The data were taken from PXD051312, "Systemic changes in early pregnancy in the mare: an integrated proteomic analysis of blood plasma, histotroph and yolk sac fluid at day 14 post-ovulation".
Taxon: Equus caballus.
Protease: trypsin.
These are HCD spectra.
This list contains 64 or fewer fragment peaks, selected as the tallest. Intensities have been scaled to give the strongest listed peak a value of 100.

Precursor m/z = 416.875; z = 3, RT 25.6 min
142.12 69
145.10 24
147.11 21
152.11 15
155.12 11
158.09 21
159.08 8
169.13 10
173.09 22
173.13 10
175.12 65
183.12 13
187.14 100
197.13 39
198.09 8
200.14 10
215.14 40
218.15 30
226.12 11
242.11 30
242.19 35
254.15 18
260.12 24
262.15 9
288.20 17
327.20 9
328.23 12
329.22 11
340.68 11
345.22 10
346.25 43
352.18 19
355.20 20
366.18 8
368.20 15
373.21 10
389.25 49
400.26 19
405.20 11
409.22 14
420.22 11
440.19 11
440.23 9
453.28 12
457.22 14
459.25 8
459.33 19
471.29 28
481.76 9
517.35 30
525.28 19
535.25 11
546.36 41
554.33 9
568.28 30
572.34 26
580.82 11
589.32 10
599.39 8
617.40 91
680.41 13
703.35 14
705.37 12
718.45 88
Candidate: RAPDEDRFSR (90%)
Calculated monoisotopic mass: 1247.6007 Da
Share of listed intensity explained: 10%
Bond coverage: 5 of 9
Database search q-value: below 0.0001
Protein: Eukaryotic translation initiation factor 3 subunit A (EIF3A, A0A9L0TM71)
Organism: Equus caballus
Annotated peaks:
- 175.12: y1
- 262.15: y2
- 409.22: y3
- 340.68: y5++
- 405.20: y6++
- 440.23: b4
- 158.09: y1-NH3
Probably co-isolated: ITASLKAK [z=2] - y1 147.11, b2 215.14, y2 218.15, y3 346.25, b4 373.21, y4 459.33, y5 546.36, y6 617.40, y7 718.45